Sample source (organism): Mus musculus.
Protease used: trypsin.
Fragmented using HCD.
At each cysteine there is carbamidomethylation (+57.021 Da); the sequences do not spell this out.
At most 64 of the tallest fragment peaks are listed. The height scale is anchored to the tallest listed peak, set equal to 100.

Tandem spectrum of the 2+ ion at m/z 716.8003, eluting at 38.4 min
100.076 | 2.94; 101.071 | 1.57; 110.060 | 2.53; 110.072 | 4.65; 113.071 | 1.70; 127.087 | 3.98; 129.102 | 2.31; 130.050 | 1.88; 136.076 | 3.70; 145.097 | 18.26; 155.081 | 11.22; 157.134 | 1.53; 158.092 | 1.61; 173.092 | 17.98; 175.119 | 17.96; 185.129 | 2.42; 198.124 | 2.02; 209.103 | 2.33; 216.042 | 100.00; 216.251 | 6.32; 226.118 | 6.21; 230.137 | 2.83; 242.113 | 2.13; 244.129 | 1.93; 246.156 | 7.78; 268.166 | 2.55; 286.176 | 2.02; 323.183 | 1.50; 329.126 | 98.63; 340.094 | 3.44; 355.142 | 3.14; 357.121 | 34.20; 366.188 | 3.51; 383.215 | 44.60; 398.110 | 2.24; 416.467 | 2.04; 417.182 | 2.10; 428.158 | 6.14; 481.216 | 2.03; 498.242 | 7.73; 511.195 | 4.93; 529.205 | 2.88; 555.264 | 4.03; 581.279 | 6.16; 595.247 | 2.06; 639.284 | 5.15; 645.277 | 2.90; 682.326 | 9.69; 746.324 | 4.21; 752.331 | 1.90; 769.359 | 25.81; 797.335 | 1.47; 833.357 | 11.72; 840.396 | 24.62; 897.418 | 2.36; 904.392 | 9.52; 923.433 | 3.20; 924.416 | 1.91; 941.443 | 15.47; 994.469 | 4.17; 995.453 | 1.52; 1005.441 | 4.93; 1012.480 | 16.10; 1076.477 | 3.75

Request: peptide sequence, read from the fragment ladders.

Precursor record: m/z 716.8003 | charge 2+ | neutral mass 1431.586 Da.

From the C-terminus, the y series, with water plus one proton (19.018) as its origin:
y1 175.119: +156.101 = R
y2 246.156: +71.037 = A
y3 383.215: +137.059 = H
y4 498.242: +115.027 = D
y5 645.277: +147.035 = M(+15.99)
y6 746.324: +101.047 = T
y7 833.357: +87.033 = S
y8 904.392: +71.035 = A
y9 1005.441: +101.049 = T
y10 1076.477: +71.036 = A
Subtract the last y ion from the whole peptide (MH+): 356.12 = an unassigned stretch

b series, N-terminal end first, starting from the mass of a proton (1.007):
b? 357.121: +356.114 = an unassigned stretch
b? 428.158: +71.037 = A
b? 529.205: +101.047 = T

What the steps support is [356.114 Da]ATASTM(ox)DHAR; they leave the rest open.

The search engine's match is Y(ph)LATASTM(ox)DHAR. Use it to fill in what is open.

- Y(ph)L: calculated 356.114, observed 356.114
The whole peptide comes to 1431.585 Da, against 1431.586 measured.

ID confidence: 98%
Fragment assignments: 175.119 (y_1), 246.156 (y_2), 383.215 (y_3), 498.242 (y_4), 645.277 (y_5), 746.324 (y_6), 833.357 (y_7), 417.182 (y_7++), 904.392 (y_8), 1005.441 (y_9), 1076.477 (y_10), 357.121 (b_2), 428.158 (b_3), 529.205 (b_4), 158.092 (y_1-NH3), 366.188 (y_3-NH3), 481.216 (y_4-NH3), 581.279 (y_5-CH4SO), 682.326 (y_6-CH4SO), 769.359 (y_7-CH4SO), 840.396 (y_8-CH4SO), 941.443 (y_9-CH4SO), 1012.480 (y_10-CH4SO), 511.195 (b_4-H2O), 216.042 (a_1), 329.126 (a_2), 145.097 (internal AT-CO), 155.081 (internal AT-H2O), 157.134 (internal LA-CO), 173.092 (internal AT), 185.129 (internal LA), 209.103 (internal HA), 226.118 (internal ATA-H2O), 244.129 (internal ATA), 268.166 (internal LAT-H2O), 286.176 (internal LAT), 110.072 (immonium H), 136.076 (immonium Y)